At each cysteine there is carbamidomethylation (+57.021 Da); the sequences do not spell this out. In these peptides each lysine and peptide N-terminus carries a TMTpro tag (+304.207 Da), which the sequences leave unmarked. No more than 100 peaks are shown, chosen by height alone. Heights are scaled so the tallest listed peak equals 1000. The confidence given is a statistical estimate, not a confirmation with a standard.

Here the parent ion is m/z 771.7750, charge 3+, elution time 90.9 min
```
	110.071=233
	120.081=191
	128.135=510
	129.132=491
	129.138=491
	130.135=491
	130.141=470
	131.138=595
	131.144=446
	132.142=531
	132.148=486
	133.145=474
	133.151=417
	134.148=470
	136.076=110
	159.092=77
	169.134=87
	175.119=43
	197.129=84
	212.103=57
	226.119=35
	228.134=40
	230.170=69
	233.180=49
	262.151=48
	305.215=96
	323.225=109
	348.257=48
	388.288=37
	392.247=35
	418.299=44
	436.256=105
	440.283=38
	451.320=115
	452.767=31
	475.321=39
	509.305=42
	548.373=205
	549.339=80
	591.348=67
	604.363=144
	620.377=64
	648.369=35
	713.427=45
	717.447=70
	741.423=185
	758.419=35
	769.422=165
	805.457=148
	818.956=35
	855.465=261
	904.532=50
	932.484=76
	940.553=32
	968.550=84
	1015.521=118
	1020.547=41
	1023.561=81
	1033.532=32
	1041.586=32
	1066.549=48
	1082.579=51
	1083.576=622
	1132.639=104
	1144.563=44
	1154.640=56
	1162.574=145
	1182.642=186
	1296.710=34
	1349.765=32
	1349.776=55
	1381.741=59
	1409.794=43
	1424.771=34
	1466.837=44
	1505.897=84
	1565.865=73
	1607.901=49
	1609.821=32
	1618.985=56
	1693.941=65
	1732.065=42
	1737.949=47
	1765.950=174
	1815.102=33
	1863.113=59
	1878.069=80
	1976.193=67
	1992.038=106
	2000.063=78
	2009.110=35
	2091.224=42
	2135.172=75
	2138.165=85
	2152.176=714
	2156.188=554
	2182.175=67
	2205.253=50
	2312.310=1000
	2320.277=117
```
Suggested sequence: none found

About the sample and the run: The sample was prepared from Rattus norvegicus. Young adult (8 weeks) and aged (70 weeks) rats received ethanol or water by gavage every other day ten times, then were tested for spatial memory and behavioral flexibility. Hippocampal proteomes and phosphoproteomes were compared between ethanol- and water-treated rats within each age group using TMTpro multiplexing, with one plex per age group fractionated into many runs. Conditions of this sample: material: hippocampus; time: aged (70 weeks old at start); tmt mix: ethanol gavage and water gavage rats; fraction: 9. The enzyme used for digestion was trypsin. Analysis was carried out on Q Exactive HF.